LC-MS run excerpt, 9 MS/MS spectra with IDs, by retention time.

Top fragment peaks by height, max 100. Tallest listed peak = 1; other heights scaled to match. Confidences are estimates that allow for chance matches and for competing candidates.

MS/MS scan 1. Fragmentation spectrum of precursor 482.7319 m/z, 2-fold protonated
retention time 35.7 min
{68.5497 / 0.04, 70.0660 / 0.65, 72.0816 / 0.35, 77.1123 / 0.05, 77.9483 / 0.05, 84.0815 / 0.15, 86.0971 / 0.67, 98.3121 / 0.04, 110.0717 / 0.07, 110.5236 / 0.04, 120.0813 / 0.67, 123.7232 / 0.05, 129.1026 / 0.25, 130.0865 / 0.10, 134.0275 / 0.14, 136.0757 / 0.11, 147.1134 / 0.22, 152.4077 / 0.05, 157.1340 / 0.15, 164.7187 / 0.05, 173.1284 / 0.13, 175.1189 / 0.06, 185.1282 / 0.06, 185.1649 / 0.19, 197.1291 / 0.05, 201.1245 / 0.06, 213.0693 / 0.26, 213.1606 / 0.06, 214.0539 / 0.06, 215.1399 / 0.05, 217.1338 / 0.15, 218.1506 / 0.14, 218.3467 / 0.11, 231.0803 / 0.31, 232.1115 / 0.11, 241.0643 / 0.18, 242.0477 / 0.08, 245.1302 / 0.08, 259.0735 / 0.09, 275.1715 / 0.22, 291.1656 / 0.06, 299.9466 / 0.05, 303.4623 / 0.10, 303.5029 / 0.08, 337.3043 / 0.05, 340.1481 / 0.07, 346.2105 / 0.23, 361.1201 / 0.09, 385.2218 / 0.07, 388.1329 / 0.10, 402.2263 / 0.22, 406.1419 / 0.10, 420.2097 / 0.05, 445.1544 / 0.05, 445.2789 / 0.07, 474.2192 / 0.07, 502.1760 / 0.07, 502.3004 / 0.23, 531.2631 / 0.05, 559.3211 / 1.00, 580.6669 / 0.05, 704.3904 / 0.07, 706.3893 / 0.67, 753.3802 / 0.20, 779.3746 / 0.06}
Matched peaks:
m/z 147.1134: y1
m/z 218.1506: y2
m/z 275.1715: y3
m/z 346.2105: y4
m/z 445.2789: y5
m/z 502.3004: y6
m/z 559.3211: y7
m/z 706.3893: y8
m/z 402.2263: y9 2+
m/z 259.0735: b2
m/z 406.1419: b3
m/z 129.1026: y1-H2O
m/z 130.0865: y1-NH3
m/z 201.1245: y2-NH3
m/z 241.0643: b2-H2O
m/z 388.1329: b3-H2O
m/z 445.1544: b4-H2O
m/z 502.1760: b5-H2O
m/z 134.0275: a1
m/z 231.0803: a2
m/z 474.2192: p-NH3 2+
m/z 217.1338: int PF-CO
m/z 245.1302: int PF
m/z 70.0660: P immonium
m/z 72.0816: V immonium
m/z 84.0815: K-NH3 immonium
m/z 120.0813: F immonium
Candidate: C[+58.0055]PFGGVAGAK [90%]

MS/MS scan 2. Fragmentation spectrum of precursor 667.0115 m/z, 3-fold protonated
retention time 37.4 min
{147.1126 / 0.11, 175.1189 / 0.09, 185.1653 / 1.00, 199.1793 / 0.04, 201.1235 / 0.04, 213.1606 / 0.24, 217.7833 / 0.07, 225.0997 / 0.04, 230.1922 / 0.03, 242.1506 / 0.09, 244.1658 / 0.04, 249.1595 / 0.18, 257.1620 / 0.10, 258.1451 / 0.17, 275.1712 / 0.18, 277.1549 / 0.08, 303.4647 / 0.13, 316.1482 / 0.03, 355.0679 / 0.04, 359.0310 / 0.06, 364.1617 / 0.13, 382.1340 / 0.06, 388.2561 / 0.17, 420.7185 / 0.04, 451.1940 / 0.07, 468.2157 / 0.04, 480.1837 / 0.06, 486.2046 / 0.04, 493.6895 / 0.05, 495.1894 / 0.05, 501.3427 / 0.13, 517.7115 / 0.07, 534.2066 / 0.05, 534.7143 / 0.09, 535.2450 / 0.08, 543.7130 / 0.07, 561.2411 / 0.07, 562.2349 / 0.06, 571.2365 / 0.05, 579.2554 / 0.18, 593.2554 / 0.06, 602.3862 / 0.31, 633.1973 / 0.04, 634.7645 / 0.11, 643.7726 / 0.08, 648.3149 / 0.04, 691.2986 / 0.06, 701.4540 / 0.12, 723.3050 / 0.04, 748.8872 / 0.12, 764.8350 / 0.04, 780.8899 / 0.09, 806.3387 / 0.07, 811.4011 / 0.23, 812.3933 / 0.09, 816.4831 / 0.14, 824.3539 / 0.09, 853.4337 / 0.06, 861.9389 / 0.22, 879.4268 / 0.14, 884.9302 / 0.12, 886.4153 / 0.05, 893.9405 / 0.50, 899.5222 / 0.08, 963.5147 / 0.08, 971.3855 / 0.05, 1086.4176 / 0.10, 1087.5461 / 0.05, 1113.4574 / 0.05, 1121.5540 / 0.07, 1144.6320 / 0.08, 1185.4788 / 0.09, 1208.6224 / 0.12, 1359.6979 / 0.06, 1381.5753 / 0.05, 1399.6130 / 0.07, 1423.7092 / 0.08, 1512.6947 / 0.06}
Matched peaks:
m/z 147.1126: y1
m/z 275.1712: y2
m/z 388.2561: y3
m/z 501.3427: y4
m/z 602.3862: y5
m/z 701.4540: y6
m/z 816.4831: y7
m/z 963.5147: y8
m/z 1208.6224: y11
m/z 1423.7092: y13
m/z 780.8899: y14 2+
m/z 893.9405: y16 2+
m/z 213.1606: b2
m/z 257.1620: y2-H2O
m/z 258.1451: y2-NH3
m/z 899.5222: y8-CH4SO
m/z 748.8872: y14-CH4SO 2+
m/z 861.9389: y16-CH4SO 2+
m/z 884.9302: y16-H2O 2+
m/z 185.1653: a2
m/z 201.1235: int VT
m/z 225.0997: int HS
m/z 242.1506: int LQ
m/z 316.1482: int DVT
m/z 364.1617: int PEH
m/z 451.1940: int PEHS
m/z 579.2554: int PEHSQ
Candidate: VIPEHSQSGTM[Oxidation]DVTLLQK [99%]
Chemical formula: C85H143N23O30S | Monoisotopic mass: 1998.0092 Da | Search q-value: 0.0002 | Order not shown by the fragments: V1-I2, P3-E4, S6-Q7, S8-T10

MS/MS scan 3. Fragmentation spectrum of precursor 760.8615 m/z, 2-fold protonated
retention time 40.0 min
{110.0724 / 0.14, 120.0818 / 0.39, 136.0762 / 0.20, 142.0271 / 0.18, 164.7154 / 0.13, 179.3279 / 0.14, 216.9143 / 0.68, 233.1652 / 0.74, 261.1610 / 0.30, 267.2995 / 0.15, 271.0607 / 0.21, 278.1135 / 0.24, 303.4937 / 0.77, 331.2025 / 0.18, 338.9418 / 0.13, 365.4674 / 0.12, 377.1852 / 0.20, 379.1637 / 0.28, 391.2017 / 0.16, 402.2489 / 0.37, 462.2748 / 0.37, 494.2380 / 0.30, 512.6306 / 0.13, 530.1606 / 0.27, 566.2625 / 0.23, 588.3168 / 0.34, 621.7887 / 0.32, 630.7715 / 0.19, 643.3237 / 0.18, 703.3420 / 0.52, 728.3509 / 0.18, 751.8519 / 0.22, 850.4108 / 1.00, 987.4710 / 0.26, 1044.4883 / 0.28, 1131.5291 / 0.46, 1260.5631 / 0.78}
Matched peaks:
m/z 402.2489: y3
m/z 588.3168: y5
m/z 703.3420: y6
m/z 850.4108: y7
m/z 987.4710: y8
m/z 494.2380: y8 2+
m/z 1044.4883: y9
m/z 1131.5291: y10
m/z 566.2625: y10 2+
m/z 1260.5631: y11
m/z 261.1610: b2
m/z 621.7887: y11-H2O 2+
m/z 233.1652: a2
m/z 751.8519: p-H2O 2+
m/z 110.0724: H immonium
m/z 120.0818: F immonium
Candidate: FIESGHFDADNIR [99%]
Chemical formula: C67H97N19O22 | Monoisotopic mass: 1519.7056 Da | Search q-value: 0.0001 | Order not shown by the fragments: F1-I2, A9-D10, N11-R13

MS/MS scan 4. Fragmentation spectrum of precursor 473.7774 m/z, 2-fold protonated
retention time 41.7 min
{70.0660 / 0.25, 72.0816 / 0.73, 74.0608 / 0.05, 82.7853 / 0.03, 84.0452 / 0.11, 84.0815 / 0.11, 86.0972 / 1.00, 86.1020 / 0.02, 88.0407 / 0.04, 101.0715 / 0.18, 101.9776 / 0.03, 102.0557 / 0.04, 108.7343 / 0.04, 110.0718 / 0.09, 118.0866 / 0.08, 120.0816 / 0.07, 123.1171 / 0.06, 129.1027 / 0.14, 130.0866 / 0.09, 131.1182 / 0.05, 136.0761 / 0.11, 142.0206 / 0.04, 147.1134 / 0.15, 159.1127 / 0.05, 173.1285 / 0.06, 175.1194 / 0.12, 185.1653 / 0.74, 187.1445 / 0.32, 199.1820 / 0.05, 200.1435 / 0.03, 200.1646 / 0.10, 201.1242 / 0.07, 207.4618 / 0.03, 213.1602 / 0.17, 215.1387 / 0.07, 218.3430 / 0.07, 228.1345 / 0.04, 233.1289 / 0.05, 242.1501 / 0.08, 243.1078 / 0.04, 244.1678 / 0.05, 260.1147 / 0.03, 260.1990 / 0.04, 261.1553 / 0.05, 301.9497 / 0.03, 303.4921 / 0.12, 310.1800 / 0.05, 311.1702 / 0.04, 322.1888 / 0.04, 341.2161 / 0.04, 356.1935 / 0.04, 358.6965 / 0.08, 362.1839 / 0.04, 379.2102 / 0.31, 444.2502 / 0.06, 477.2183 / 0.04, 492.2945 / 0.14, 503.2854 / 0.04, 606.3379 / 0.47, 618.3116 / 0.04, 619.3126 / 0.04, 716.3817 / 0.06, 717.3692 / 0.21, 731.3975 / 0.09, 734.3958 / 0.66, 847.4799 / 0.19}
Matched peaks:
m/z 175.1194: y1
m/z 322.1888: y2
m/z 379.2102: y3
m/z 492.2945: y4
m/z 606.3379: y5
m/z 734.3958: y6
m/z 847.4799: y7
m/z 213.1602: b2
m/z 341.2161: b3
m/z 362.1839: y3-NH3
m/z 717.3692: y6-NH3
m/z 185.1653: a2
m/z 228.1345: int NL
m/z 242.1501: int LQ
m/z 243.1078: int QN
m/z 356.1935: int LQN
m/z 72.0816: V immonium
m/z 84.0452: Q-NH3 immonium
m/z 86.0972: L/I immonium
m/z 101.0715: Q immonium
m/z 120.0816: F immonium
Candidate: VLQNLGFR [99%]
Chemical formula: C43H71N13O11 | Monoisotopic mass: 945.5396 Da | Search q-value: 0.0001 | Order not shown by the fragments: none

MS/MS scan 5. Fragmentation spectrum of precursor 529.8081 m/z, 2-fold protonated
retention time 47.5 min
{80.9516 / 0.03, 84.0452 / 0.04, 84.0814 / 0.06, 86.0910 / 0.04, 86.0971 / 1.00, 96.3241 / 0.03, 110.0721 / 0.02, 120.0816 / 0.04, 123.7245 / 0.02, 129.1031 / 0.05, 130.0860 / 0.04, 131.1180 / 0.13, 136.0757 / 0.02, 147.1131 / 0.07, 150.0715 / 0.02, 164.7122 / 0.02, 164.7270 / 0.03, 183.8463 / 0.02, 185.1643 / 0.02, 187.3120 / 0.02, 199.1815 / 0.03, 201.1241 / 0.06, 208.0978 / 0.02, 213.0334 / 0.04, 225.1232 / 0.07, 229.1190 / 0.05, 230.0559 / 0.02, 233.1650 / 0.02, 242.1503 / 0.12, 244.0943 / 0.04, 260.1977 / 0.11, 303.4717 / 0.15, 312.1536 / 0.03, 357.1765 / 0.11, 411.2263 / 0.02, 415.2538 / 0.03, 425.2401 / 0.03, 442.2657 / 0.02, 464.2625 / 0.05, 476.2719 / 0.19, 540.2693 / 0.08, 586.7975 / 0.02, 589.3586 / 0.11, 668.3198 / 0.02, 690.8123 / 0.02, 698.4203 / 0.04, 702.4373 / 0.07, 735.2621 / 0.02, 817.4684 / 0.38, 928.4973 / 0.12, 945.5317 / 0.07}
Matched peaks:
m/z 147.1131: y1
m/z 260.1977: y2
m/z 476.2719: y4
m/z 589.3586: y5
m/z 702.4373: y6
m/z 817.4684: y7
m/z 945.5317: y8
m/z 242.1503: b2
m/z 357.1765: b3
m/z 129.1031: y1-H2O
m/z 130.0860: y1-NH3
m/z 928.4973: y8-NH3
m/z 464.2625: y8-H2O 2+
m/z 225.1232: b2-NH3
m/z 201.1241: int IS
m/z 229.1190: int DI
m/z 244.0943: int QD
m/z 84.0452: E-H2O immonium
m/z 84.0814: K-NH3 immonium
m/z 86.0971: L/I immonium
Candidate: IQDIISEIK [99%]
Chemical formula: C47H83N11O16 | Monoisotopic mass: 1057.6019 Da | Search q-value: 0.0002 | Order not shown by the fragments: S6-E7

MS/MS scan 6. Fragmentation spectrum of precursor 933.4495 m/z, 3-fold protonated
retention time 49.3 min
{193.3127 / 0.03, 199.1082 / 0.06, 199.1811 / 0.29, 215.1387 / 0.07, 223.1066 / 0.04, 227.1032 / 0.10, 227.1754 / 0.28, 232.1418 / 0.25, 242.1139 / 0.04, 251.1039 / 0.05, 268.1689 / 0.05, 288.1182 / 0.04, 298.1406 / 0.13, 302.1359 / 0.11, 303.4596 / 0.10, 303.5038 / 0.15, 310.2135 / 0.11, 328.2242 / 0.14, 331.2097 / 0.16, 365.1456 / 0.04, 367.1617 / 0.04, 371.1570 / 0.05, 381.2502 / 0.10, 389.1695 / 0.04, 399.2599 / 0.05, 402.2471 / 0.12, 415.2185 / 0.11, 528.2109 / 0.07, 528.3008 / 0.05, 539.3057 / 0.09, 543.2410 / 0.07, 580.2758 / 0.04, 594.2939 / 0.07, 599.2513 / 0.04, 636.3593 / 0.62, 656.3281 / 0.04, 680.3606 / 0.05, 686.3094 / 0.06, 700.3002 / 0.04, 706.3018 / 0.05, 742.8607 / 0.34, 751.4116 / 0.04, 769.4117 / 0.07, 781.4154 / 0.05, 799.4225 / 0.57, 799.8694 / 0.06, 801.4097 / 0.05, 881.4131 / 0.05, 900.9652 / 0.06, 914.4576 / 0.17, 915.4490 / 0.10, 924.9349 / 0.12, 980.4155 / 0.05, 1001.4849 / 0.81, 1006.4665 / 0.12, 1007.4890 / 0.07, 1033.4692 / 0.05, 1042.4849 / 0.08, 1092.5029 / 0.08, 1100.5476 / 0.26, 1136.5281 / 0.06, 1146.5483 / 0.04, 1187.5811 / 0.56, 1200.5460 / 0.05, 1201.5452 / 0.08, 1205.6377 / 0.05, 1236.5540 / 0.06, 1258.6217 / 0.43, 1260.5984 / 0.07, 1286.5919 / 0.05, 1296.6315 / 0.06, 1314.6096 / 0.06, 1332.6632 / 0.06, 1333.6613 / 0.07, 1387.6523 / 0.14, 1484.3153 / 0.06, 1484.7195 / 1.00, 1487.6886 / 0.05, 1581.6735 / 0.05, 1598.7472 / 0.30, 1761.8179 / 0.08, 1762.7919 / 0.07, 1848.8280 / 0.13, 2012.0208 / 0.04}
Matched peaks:
m/z 232.1418: y2
m/z 331.2097: y3
m/z 402.2471: y4
m/z 539.3057: y5
m/z 636.3593: y6
m/z 799.4225: y7
m/z 914.4576: y8
m/z 1001.4849: y9
m/z 1100.5476: y10
m/z 1187.5811: y11
m/z 594.2939: y11 2+
m/z 1258.6217: y12
m/z 1387.6523: y13
m/z 1484.7195: y14
m/z 742.8607: y14 2+
m/z 1598.7472: y15
m/z 1761.8179: y16
m/z 881.4131: y16 2+
m/z 1848.8280: y17
m/z 924.9349: y17 2+
m/z 1006.4665: y18 2+
m/z 1092.5029: y20 2+
m/z 1200.5460: y22 2+
m/z 1286.5919: y24 2+
m/z 227.1754: b2
m/z 328.2242: b3
m/z 399.2599: b4
m/z 528.3008: b5
m/z 1314.6096: b12
m/z 1033.4692: y19-NH3 2+
m/z 310.2135: b3-H2O
m/z 381.2502: b4-H2O
m/z 769.4117: b8-H2O
m/z 199.1811: a2
m/z 199.1082: int PE-CO
m/z 215.1387: int LT
m/z 223.1066: int YS-CO
m/z 227.1032: int PE
m/z 251.1039: int YS
m/z 288.1182: int AES
m/z 298.1406: int PEA
m/z 302.1359: int TAE
m/z 365.1456: int SYN
m/z 389.1695: int TAES
m/z 415.2185: int LTAE
m/z 528.2109: int YSYN
Candidate: LLTAESTAYSYNPEASVSDYPHAVGR [99%]
Chemical formula: C123H184N32O43 | Monoisotopic mass: 2797.3195 Da | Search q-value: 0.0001 | Order not shown by the fragments: T7-A8, G25-R26

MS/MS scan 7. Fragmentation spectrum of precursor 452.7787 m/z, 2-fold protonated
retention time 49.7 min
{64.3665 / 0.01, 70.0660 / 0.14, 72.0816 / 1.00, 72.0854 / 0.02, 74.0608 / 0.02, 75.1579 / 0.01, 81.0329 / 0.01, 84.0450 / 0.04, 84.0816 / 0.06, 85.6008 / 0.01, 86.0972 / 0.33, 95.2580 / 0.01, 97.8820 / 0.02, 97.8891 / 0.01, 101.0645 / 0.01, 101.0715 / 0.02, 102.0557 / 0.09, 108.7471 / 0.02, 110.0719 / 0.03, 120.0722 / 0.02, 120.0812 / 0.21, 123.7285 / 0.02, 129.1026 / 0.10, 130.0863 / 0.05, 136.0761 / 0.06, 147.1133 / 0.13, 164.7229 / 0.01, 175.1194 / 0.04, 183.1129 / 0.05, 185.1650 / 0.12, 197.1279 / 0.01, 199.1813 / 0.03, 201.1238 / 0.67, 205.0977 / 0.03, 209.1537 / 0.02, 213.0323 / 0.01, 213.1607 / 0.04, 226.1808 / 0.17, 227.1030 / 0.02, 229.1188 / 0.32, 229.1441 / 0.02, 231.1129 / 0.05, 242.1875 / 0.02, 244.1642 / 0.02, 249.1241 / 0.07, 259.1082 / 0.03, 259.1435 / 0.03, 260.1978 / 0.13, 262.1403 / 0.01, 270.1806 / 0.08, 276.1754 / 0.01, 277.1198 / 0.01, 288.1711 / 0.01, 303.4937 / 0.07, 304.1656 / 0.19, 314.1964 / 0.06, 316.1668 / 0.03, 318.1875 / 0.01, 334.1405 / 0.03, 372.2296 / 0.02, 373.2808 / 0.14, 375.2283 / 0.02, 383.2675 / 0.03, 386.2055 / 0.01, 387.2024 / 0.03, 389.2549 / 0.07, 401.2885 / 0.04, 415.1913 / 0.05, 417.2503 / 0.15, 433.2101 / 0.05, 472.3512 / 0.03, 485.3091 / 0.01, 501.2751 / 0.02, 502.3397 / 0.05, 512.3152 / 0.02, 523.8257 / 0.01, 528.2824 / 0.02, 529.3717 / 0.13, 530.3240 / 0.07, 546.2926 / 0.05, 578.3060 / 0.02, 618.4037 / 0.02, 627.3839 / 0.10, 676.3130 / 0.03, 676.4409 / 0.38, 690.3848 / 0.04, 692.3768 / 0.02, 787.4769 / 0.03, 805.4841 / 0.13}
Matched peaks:
m/z 147.1133: y1
m/z 260.1978: y2
m/z 373.2808: y3
m/z 472.3512: y4
m/z 529.3717: y5
m/z 676.4409: y6
m/z 805.4841: y7
m/z 229.1188: b2
m/z 433.2101: b4
m/z 129.1026: y1-H2O
m/z 130.0863: y1-NH3
m/z 242.1875: y2-H2O
m/z 787.4769: y7-H2O
m/z 201.1238: a2
m/z 185.1650: int VL-CO
m/z 205.0977: int FG
m/z 213.1607: int VL
m/z 249.1241: int EF-CO
m/z 259.1082: int EF-H2O
m/z 270.1806: int GVL
m/z 277.1198: int EF
m/z 304.1656: int FGV
m/z 334.1405: int EFG
m/z 383.2675: int GVLI
m/z 417.2503: int FGVL
m/z 72.0816: V immonium
m/z 84.0450: E-H2O immonium
m/z 84.0816: K-NH3 immonium
m/z 86.0972: L/I immonium
m/z 102.0557: E immonium
m/z 120.0812: F immonium
Candidate: VEFGVLIK [99%]
Chemical formula: C44H73N9O11 | Monoisotopic mass: 903.5430 Da | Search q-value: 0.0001 | Order not shown by the fragments: none

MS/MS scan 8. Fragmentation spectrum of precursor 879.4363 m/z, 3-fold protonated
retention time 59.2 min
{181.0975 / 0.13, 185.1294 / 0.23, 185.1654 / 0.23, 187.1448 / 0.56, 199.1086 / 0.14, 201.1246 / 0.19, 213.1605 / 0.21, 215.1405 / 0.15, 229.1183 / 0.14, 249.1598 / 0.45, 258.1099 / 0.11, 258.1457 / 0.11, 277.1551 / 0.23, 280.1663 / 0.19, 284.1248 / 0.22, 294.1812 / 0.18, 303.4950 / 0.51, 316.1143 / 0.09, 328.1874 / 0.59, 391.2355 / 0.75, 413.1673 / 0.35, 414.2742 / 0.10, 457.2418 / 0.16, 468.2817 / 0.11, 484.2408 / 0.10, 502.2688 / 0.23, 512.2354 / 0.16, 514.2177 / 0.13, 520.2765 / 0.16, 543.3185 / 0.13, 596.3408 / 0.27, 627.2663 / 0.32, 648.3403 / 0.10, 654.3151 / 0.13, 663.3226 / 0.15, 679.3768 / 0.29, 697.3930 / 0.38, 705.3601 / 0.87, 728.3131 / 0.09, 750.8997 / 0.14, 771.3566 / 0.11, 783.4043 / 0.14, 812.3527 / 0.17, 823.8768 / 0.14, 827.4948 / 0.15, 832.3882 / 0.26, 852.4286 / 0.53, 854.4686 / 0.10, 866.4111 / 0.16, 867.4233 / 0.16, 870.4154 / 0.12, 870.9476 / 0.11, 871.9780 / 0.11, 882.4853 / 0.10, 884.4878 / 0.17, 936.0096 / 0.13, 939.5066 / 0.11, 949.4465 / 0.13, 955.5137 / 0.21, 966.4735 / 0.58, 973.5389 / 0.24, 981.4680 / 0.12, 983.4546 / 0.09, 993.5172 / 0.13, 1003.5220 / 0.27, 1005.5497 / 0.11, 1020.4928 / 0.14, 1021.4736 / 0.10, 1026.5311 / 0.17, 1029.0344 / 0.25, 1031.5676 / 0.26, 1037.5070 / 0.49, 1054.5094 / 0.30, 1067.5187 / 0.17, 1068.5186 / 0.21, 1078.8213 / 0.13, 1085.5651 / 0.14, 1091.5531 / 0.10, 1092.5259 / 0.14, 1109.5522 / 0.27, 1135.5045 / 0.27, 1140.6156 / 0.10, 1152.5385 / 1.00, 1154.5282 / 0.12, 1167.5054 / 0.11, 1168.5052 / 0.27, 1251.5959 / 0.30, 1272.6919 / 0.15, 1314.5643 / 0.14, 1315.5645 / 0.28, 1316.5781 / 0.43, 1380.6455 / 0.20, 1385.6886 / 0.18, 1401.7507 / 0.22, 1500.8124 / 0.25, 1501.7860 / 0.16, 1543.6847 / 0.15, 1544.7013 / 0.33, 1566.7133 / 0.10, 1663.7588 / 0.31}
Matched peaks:
m/z 294.1812: y2
m/z 391.2355: y3
m/z 520.2765: y4
m/z 648.3403: y5
m/z 705.3601: y6
m/z 852.4286: y7
m/z 966.4735: y8
m/z 1037.5070: y9
m/z 1152.5385: y10
m/z 1251.5959: y11
m/z 1380.6455: y12
m/z 1566.7133: y14
m/z 1663.7588: y15
m/z 832.3882: y15 2+
m/z 277.1551: b2
m/z 973.5389: b9
m/z 1385.6886: b13
m/z 502.2688: y4-H2O
m/z 949.4465: y8-NH3
m/z 1020.4928: y9-NH3
m/z 1135.5045: y10-NH3
m/z 823.8768: y15-NH3 2+
m/z 457.2418: b4-H2O
m/z 249.1598: a2
m/z 258.1457: int TVG
m/z 284.1248: int PGE
m/z 316.1143: int GEE
m/z 413.1673: int PGEE
m/z 468.2817: int PTVGL
m/z 512.2354: int PGEEV
m/z 596.3408: int PTVGLQ
m/z 627.2663: int PGEEVD
Candidate: LYPTVGLQTPGEEVDANFGQEPFK [99%]
Chemical formula: C120H178N28O39 | Monoisotopic mass: 2635.2806 Da | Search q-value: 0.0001 | Order not shown by the fragments: L1-Y2, P3-T9, G11-E12, F23-K24

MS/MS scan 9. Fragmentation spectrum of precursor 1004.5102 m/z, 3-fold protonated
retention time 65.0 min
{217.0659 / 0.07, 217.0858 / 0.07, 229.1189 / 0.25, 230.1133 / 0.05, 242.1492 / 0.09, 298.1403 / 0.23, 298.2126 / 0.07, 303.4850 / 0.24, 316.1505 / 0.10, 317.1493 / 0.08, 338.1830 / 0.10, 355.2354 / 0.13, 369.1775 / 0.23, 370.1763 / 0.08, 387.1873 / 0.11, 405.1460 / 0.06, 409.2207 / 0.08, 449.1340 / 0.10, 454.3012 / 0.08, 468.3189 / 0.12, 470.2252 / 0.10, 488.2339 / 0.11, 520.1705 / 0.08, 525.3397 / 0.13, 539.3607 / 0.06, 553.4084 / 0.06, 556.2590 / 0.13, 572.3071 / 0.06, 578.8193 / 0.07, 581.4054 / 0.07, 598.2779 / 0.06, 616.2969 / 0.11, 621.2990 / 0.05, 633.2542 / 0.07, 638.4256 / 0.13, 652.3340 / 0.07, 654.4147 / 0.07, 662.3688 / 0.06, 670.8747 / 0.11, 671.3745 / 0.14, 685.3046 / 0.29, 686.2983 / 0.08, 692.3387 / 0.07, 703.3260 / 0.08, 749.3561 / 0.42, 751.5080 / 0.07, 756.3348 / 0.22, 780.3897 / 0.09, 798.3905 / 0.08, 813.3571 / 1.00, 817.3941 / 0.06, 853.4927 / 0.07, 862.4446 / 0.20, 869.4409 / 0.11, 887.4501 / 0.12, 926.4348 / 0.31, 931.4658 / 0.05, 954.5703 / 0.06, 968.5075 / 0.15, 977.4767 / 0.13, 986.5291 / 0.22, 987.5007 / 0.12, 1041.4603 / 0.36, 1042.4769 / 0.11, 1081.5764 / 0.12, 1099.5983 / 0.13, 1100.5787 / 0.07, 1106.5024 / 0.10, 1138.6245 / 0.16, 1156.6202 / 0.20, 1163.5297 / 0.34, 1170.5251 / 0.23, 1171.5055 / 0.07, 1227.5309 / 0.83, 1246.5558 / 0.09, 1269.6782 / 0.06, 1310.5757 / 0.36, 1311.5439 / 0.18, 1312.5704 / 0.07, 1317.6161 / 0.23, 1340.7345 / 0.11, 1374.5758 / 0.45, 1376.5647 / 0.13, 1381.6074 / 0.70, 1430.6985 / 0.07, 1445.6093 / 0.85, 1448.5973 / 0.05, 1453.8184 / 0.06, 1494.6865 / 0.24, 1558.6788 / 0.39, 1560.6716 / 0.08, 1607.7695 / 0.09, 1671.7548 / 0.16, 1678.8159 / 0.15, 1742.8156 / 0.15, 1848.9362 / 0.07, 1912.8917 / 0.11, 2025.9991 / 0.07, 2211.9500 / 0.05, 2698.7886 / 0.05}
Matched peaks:
m/z 338.1830: y2
m/z 409.2207: y3
m/z 556.2590: y4
m/z 685.3046: y5
m/z 756.3348: y6
m/z 813.3571: y7
m/z 926.4348: y8
m/z 1041.4603: y9
m/z 1170.5251: y10
m/z 1227.5309: y11
m/z 1374.5758: y12
m/z 1445.6093: y13
m/z 1558.6788: y14
m/z 1671.7548: y15
m/z 1742.8156: y16
m/z 1912.8917: y18
m/z 2025.9991: y19
m/z 229.1189: b2
m/z 316.1505: b3
m/z 387.1873: b4
m/z 488.2339: b5
m/z 616.2969: b6
m/z 703.3260: b7
m/z 887.4501: b9
m/z 986.5291: b10
m/z 1099.5983: b11
m/z 1156.6202: b12
m/z 1340.7345: b14
m/z 1453.8184: b15
m/z 621.2990: y5-CH4SO
m/z 692.3387: y6-CH4SO
m/z 749.3561: y7-CH4SO
m/z 862.4446: y8-CH4SO
m/z 1163.5297: y11-CH4SO
m/z 1310.5757: y12-CH4SO
m/z 1381.6074: y13-CH4SO
m/z 1494.6865: y14-CH4SO
m/z 1607.7695: y15-CH4SO
m/z 1678.8159: y16-CH4SO
m/z 298.1403: b3-H2O
m/z 369.1775: b4-H2O
m/z 470.2252: b5-H2O
m/z 598.2779: b6-H2O
m/z 686.2983: b7-NH3
m/z 798.3905: b8-H2O
m/z 869.4409: b9-H2O
m/z 968.5075: b10-H2O
m/z 1081.5764: b11-H2O
m/z 1138.6245: b12-H2O
m/z 230.1133: int TQ
m/z 242.1492: int GIA
m/z 298.2126: int IAL
m/z 355.2354: int LGIA
m/z 405.1460: int AM[Oxidation]GE
m/z 449.1340: int M[Oxidation]GED
Candidate: DLSATQSIAVLGIALIAM[Oxidation]GEDIGAEM[Oxidation]AYR [99%]
Chemical formula: C129H215N33O45S2 | Monoisotopic mass: 3010.4991 Da | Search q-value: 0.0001 | Order not shown by the fragments: D1-L2, I8-A9, Y28-R29

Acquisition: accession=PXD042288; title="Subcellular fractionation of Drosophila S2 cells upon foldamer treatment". The material is from Drosophila melanogaster. Conditions of this sample: material: cultured cells; medium: Schneider's Drosophila medium; time: 48 h. enzyme=trypsin. Precursors were fragmented using HCD; instrument: Q Exactive HF.